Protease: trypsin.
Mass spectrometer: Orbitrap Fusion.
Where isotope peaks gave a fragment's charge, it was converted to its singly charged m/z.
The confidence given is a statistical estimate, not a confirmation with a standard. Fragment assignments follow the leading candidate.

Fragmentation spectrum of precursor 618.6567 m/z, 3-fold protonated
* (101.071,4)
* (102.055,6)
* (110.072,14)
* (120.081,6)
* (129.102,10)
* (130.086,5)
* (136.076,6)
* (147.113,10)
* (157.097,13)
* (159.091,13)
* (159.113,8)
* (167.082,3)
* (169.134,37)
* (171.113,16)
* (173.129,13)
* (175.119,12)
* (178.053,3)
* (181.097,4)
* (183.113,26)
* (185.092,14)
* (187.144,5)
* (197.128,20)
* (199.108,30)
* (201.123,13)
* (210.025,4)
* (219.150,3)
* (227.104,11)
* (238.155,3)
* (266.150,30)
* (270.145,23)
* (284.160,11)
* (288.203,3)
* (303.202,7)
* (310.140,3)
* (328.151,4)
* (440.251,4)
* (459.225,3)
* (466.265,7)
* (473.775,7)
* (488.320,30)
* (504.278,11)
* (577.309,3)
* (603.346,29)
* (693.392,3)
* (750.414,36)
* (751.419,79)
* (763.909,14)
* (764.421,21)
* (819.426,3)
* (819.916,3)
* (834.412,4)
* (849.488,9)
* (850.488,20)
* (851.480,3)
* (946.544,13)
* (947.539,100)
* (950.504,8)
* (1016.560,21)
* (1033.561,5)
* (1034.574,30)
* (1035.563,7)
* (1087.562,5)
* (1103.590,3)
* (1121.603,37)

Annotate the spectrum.
y1 +K 147.113 | y3 +GV 303.202 | y4 +Y 466.265 | y6 +QV 693.392 | y7 +A 764.421 | y8 +W 950.504 | y9 +H 1087.562 | y13²⁺ 763.909 | b2 +TP 199.108 | b3 +E 328.151 | y1-H2O 129.102 | y1-NH3 130.086 | y14-H2O²⁺ 819.426 | y14-NH3²⁺ 819.916 | b2-H2O 181.097 | b3-H2O 310.140 | a2 171.113 | immonium Q 101.071 | immonium E 102.055 | immonium H 110.072 | immonium Y 136.076 | immonium W 159.091

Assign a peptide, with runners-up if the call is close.
TPEPTLQHWAQVYGVK, confident

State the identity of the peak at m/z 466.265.
You are looking at y4 at m/z 466.265, which corresponds to the last 4 residues (YGVK), charge 1+.

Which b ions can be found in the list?
b2 and b3.